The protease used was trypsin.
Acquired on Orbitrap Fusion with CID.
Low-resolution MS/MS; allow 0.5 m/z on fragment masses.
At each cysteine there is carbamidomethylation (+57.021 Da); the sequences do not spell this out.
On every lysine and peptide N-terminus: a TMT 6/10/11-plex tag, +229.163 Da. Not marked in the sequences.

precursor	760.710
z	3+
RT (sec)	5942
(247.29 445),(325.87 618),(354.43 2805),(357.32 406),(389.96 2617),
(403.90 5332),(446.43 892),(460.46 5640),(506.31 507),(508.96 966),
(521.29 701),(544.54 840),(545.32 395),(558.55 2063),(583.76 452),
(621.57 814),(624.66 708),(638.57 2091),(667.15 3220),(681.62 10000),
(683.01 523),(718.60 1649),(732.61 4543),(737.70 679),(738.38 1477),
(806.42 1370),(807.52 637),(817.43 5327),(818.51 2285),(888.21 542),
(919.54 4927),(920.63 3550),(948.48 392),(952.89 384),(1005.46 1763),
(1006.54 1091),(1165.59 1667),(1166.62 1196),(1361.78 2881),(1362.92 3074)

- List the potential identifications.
  GPHEGVLPVCGMPVDEMAR
Assignment confidence: confident, 99%
Alternative assignments: nothing close

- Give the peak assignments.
  y12++ (681.62) | b7++ (460.46) | b6++ (403.90) | y7 (817.43) | b7 (919.54) | b12++ (732.61) | b7 isotope (920.63) | b11++ (667.15) | y12 isotope (1362.92) | y12 (1361.78) | b5++ (354.43) | y7 isotope (818.51) | b10++ (638.57) | b9++ (558.55) | y9 (1005.46) | y10 (1165.59) | b6 (806.42) | y10 isotope (1166.62) | y9 isotope (1006.54) | b8++ (508.96) | b3 (521.29) | y13++ (737.70) | b6 isotope (807.52) | b4++ (325.87) | b15++ (888.21) | y4 (506.31) | y8 (948.48) | b16++ (952.89)

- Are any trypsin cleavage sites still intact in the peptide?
  Count: 0.